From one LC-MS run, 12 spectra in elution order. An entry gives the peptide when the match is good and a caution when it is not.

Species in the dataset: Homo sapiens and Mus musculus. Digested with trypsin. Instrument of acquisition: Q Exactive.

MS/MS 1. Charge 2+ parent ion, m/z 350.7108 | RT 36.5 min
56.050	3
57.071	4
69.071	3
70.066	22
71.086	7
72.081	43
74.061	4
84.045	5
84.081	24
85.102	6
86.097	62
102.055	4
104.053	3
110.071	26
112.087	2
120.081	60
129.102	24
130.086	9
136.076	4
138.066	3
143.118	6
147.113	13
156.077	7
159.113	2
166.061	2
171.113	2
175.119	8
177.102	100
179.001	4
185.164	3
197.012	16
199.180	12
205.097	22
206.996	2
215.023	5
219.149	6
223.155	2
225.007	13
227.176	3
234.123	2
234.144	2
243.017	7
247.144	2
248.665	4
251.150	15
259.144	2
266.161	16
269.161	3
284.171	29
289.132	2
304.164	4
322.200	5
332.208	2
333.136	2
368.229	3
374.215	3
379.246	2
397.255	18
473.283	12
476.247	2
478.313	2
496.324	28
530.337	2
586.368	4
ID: unknown

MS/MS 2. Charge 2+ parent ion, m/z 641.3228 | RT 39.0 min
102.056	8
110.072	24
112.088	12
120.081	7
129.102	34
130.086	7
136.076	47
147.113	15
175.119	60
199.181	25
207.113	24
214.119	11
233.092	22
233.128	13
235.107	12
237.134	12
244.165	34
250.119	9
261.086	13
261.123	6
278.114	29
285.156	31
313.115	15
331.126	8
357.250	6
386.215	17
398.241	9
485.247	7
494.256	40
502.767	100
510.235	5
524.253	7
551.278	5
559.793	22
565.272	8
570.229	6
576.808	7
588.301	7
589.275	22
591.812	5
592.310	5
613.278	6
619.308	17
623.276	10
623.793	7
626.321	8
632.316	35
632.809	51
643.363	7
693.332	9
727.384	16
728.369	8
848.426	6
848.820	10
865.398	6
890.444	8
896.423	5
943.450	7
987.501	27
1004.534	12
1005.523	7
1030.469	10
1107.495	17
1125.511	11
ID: YNPYTTRPNR (0.65)
Annotated peaks:
  175.12 y1 +R
  386.22 y3 +PN
  643.36 y5 +TR
  1004.53 y8 +PYT
  502.77 y8^2
  559.79 y9^2 +N
  278.11 b2 +YN
  896.42 b7
  727.38 y6-NH3
  890.44 y7-NH3
  987.50 y8-NH3
  494.26 y8-NH3^2
  551.28 y9-NH3^2
  261.09 b2-NH3
  250.12 a2
  632.32 p-H2O^2
  632.81 p-NH3^2
  233.13 PY-CO internal
  261.12 PY internal
  112.09 imm(R-NH3)
  136.08 imm(Y)

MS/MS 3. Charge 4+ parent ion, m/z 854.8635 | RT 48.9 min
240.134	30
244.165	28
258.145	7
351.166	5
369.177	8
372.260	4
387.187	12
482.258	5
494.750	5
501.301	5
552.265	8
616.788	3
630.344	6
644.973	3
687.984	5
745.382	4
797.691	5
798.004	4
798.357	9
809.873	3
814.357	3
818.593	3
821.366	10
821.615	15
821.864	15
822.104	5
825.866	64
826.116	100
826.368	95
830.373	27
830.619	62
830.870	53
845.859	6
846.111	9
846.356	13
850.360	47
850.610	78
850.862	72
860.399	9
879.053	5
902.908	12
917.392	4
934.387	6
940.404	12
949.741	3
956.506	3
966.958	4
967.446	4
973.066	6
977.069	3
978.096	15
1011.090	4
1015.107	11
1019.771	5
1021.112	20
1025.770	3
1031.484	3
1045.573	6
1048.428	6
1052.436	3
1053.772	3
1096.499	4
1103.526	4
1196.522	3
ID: unidentified

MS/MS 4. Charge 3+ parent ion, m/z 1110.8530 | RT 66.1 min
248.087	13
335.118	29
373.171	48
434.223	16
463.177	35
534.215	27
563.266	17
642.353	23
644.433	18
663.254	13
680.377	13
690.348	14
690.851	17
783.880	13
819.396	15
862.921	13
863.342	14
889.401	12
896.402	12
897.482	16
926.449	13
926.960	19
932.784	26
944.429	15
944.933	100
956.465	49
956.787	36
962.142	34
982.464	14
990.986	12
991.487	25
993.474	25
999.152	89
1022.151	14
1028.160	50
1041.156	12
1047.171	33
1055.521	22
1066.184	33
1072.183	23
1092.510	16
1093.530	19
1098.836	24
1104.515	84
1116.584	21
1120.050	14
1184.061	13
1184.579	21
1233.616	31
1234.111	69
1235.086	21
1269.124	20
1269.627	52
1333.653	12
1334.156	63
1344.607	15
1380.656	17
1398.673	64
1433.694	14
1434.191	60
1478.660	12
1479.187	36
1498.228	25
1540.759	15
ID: unknown

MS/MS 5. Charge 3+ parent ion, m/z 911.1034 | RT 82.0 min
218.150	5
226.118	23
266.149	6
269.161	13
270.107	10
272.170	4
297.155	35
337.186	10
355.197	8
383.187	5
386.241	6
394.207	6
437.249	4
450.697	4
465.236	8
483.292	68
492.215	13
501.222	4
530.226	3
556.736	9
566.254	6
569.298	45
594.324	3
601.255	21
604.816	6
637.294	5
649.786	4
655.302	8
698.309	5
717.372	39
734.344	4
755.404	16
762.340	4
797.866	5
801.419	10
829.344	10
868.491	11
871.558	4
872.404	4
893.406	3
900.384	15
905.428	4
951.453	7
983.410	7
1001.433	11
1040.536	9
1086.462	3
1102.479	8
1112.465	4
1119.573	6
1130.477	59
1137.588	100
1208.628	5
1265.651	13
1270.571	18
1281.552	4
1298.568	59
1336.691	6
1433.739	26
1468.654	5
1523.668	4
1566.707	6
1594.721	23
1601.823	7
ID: DRAEEPMATEPAPAGAPGDLGSQPPAAK (0.99)
Annotated peaks:
  218.15 y2 +AK
  386.24 y4 +PA
  483.29 y5 +P
  755.40 y8 +GSQ
  868.49 y9 +L
  1040.54 y11 +GD
  1137.59 y12 +P
  569.30 y12^2
  1208.63 y13 +A
  604.82 y13^2
  1265.65 y14 +G
  1336.69 y15 +A
  1433.74 y16 +P
  717.37 y16^2
  1601.82 y18 +PA
  801.42 y18^2
  601.26 b5
  698.31 b6 +P
  829.34 b7 +M
  900.38 b8 +A
  450.70 b8^2
  1001.43 b9 +T
  501.22 b9^2
  1130.48 b10 +E
  1298.57 b12 +PA
  649.79 b12^2
  1523.67 b15 +PAG
  762.34 b15^2
  1594.72 b16 +A
  797.87 b16^2
  594.32 y6-NH3
  1119.57 y12-H2O
  492.22 b9-H2O^2
  1112.47 b10-H2O
  556.74 b10-H2O^2
  1281.55 b12-NH3
  1102.48 a10
  1270.57 a12
  905.43 p-NH3^3
  226.12 QP internal
  266.15 PAP internal
  270.11 PGD internal
  297.16 APAG internal
  337.19 PAPA internal
  394.21 QPPA internal
  530.23 PMATE internal

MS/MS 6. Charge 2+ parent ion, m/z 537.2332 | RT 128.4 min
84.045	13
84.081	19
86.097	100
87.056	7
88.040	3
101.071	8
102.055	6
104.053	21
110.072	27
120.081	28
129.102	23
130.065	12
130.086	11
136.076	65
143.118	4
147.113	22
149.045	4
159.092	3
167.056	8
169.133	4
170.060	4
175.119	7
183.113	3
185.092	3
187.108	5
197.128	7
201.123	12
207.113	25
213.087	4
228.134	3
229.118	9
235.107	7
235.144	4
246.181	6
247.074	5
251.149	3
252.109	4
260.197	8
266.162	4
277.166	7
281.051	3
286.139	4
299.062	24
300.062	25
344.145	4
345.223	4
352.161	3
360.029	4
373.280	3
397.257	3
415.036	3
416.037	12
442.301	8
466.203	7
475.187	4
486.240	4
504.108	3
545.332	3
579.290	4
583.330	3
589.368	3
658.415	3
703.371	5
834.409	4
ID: unidentified

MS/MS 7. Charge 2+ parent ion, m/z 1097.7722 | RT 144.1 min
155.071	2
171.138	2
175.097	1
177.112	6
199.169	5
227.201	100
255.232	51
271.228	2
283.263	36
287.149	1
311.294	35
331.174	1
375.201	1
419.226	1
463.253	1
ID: unassigned

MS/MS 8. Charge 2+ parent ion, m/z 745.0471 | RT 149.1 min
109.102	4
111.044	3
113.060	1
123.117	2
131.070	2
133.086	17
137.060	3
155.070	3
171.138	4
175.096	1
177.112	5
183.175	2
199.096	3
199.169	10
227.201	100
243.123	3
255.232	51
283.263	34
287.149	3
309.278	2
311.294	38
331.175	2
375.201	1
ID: unassigned

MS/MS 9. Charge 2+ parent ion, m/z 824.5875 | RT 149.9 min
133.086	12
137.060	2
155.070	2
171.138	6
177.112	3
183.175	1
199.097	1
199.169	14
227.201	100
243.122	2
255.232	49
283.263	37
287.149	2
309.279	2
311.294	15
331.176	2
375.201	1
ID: no confident match

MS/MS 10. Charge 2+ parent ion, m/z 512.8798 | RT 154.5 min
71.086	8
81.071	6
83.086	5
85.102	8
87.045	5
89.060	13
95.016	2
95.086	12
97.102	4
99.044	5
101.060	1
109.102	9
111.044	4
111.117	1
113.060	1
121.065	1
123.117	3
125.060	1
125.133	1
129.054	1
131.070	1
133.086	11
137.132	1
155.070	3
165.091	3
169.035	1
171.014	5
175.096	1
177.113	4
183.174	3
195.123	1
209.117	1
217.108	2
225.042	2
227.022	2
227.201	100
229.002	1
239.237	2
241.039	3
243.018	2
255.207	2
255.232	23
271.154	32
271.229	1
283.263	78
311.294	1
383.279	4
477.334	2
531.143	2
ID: none found

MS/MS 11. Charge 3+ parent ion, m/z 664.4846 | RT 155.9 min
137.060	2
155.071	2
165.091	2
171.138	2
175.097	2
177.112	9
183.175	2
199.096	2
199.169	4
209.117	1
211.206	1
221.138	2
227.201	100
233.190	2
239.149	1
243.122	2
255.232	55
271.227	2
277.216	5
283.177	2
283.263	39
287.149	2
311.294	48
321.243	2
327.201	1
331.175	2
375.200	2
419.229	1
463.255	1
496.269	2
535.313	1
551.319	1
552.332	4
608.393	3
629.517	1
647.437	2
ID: no peptide assigned

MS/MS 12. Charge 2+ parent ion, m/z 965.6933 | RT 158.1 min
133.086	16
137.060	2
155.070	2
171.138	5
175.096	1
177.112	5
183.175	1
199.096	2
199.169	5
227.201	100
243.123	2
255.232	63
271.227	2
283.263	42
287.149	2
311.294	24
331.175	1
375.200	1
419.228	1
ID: no peptide assigned